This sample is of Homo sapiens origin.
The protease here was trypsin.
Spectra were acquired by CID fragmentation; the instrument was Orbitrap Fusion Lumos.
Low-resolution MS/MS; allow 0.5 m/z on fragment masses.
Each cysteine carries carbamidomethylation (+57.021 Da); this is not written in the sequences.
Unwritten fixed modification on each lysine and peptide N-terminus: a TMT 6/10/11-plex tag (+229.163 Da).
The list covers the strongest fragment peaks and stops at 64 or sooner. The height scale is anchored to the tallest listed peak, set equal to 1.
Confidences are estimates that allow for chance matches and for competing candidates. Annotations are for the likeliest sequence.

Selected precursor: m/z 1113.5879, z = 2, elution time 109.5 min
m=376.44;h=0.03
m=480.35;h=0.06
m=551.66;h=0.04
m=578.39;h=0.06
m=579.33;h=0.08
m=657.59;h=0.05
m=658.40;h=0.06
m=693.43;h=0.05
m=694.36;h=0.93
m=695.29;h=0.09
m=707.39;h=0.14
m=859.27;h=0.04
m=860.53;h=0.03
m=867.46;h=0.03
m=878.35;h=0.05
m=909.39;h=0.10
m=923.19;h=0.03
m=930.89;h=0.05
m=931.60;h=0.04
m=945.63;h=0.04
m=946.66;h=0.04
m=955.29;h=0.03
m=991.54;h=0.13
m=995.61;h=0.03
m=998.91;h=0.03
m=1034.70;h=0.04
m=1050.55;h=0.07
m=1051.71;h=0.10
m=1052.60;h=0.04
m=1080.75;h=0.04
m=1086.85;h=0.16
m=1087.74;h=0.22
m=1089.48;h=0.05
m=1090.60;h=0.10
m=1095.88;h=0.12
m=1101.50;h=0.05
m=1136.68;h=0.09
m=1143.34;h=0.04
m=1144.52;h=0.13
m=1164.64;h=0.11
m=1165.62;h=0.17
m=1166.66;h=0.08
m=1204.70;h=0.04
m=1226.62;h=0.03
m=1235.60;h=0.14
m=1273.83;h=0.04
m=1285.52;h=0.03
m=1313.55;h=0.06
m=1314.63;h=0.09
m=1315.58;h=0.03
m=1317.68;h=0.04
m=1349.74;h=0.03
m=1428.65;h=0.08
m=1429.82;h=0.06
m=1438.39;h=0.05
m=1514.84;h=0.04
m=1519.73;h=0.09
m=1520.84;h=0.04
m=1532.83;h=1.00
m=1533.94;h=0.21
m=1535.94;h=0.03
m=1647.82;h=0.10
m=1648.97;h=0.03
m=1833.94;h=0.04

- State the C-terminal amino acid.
  Lysine (K)

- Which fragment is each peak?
  376.44 -> y1 +K, 578.39 -> y3 +MA, 707.39 -> y4 +E, 909.39 -> y6 +SD, 1136.68 -> y8 +NI, 1235.60 -> y9 +V, 1532.83 -> y12 +PSI, 1647.82 -> y13 +D, 480.35 -> b2 +YS, 579.33 -> b3 +V, 694.36 -> b4 +D, 878.35 -> b6 +PS, 991.54 -> b7 +I, 1090.60 -> b8 +V, 1204.70 -> b9 +N, 1317.68 -> b10 +I, 1519.73 -> b12 +SD, 1514.84 -> y12-H2O, 860.53 -> b6-H2O, 695.29 -> b4 13C, 1520.84 -> b12 13C, 1533.94 -> y12 13C

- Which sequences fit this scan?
  YSVDPSIVNISDEMAK (near certain)

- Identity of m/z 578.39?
  The ion y3 gives the peak at m/z 578.39; it corresponds to the last 3 residues (MAK), charge 1+.

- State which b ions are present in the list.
  b2, b3, b4, b6, b7, b8, b9, b10 and b12.